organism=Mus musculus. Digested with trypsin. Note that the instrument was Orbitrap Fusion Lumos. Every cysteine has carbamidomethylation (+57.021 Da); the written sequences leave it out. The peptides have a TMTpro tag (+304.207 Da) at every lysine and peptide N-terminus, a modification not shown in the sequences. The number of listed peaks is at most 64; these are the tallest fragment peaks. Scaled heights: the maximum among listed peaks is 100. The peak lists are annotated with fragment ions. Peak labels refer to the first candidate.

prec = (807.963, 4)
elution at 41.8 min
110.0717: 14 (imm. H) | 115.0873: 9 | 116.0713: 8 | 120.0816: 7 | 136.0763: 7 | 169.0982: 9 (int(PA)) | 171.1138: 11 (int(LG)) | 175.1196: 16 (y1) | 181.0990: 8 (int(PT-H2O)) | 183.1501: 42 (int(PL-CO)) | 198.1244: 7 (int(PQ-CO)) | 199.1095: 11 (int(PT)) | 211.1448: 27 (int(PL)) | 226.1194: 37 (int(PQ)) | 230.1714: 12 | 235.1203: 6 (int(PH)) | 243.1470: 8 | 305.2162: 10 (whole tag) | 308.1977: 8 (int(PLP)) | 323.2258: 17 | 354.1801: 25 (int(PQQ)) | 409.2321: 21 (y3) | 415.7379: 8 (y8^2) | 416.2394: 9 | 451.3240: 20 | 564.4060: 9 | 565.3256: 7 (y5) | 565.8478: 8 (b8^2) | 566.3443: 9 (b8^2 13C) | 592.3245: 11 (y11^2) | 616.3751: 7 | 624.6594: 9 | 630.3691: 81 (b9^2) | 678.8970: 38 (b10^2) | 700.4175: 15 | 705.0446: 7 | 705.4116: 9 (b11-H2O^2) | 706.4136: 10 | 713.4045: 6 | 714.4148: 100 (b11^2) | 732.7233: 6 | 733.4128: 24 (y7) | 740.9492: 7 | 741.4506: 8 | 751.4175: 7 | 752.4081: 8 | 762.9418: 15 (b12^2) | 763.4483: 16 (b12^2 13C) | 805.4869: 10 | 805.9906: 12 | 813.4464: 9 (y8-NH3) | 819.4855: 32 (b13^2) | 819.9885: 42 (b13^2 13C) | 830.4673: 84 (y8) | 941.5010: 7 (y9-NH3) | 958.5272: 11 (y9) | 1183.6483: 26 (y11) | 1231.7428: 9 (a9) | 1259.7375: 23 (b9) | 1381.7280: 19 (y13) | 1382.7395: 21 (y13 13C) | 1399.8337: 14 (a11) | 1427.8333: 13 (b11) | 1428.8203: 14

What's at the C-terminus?
The residue is arginine (R).

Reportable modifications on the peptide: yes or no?
Modifications to report: none.

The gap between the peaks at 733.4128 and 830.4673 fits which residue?
The residue mass of proline (P) is 97.0528, which matches the gap of 97.0545.

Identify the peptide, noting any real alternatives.
RLLEGSLGEPAPLPLPTPQQPPAGVPHR 0.99

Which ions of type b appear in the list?
b8, b9, b10, b11, b12 and b13.

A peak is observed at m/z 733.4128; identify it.
The peak at m/z 733.4128 comes from y7, that is, the last 7 residues (PAGVPHR), charge 1+.